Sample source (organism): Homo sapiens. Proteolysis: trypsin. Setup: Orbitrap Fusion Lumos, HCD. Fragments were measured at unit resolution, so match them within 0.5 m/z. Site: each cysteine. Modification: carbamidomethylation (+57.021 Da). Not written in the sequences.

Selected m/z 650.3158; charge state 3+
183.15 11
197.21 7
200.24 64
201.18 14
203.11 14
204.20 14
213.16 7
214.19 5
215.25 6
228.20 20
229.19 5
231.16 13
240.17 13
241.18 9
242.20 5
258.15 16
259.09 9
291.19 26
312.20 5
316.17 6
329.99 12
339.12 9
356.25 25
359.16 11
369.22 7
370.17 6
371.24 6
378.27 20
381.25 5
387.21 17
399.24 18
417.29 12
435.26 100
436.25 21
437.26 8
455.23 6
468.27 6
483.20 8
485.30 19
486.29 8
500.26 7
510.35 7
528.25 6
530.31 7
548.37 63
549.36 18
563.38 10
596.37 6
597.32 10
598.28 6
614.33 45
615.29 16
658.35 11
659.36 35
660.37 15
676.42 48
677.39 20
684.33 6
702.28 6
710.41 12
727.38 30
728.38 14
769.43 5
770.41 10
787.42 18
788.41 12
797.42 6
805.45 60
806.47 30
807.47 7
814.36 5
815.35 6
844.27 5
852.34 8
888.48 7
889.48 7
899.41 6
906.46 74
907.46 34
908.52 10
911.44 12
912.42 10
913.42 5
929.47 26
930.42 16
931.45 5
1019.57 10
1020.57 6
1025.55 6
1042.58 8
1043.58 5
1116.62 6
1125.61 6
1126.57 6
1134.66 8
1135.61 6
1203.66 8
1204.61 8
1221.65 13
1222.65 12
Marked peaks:
m/z 204.20: y2 +GK
m/z 291.19: y3 +S
m/z 378.27: y4 +S
m/z 435.26: y5 +G
m/z 548.37: y6 +L
m/z 676.42: y7 +Q
m/z 805.45: y8 +E
m/z 906.46: y9 +T
m/z 1019.57: y10 +L
m/z 510.35: y10^2+
m/z 1134.66: y11 +D
m/z 1221.65: y12 +S
m/z 228.20: b2 +NL
m/z 356.25: b3 +Q
m/z 485.30: b4 +E
m/z 614.33: b5 +E
m/z 727.38: b6 +I
m/z 814.36: b7 +S
m/z 929.47: b8 +D
m/z 1042.58: b9 +L
m/z 417.29: y5-H2O
m/z 530.31: y6-H2O
m/z 787.42: y8-H2O
m/z 888.48: y9-H2O
m/z 1116.62: y11-H2O
m/z 1203.66: y12-H2O
m/z 1204.61: y12-NH3
m/z 468.27: b4-NH3
m/z 596.37: b5-H2O
m/z 597.32: b5-NH3
m/z 710.41: b6-NH3
m/z 911.44: b8-H2O
m/z 1025.55: b9-NH3
m/z 1125.61: b10-H2O
m/z 1126.57: b10-NH3
m/z 563.38: b10-H2O^2+
m/z 200.24: a2
m/z 436.25: y5 isotope
m/z 486.29: b4 isotope
m/z 549.36: y6 isotope
m/z 615.29: b5 isotope
m/z 677.39: y7 isotope
m/z 728.38: b6 isotope
m/z 806.47: y8 isotope
m/z 907.46: y9 isotope
m/z 930.42: b8 isotope
m/z 1020.57: y10 isotope
m/z 1043.58: b9 isotope
m/z 1135.61: y11 isotope
m/z 1222.65: y12 isotope
Peptide candidates:
#1 NLQEEISDLTEQLGSSGK at M+1 (very low, 35%)
#2 N[+0.9840]LQEEISDLTEQLGSSGK (very low, 25%)
#3 NLQ[+0.9840]EEISDLTEQLGSSGK (very low, 15%)
#4 other (very low, 25%)
Neutral mass: 1947.926 Da (M+1 peak)